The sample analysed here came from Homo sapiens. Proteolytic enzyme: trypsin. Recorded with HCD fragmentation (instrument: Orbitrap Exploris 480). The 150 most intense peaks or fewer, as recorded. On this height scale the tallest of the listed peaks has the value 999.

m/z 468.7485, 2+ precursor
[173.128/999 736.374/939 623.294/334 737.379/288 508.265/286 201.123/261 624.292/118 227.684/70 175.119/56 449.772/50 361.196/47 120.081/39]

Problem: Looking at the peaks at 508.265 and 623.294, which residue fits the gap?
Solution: The two peaks differ by 115.029; this matches aspartate (D), residue mass 115.027.

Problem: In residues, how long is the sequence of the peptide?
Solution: It contains 7 residues.

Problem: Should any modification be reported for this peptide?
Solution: No, none to report.

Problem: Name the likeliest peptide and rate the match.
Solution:
- TVIDFWR - 0.99

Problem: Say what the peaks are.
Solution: 175.119 (y1 +R); 361.196 (y2 +W); 508.265 (y3 +F); 623.294 (y4 +D); 736.374 (y5 +I); 201.123 (b2 +TV); 173.128 (a2); 120.081 (Imm-F); 624.292 (y4 iso1); 737.379 (y5 iso1)

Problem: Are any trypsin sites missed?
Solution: None present.

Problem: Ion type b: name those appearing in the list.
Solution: b2.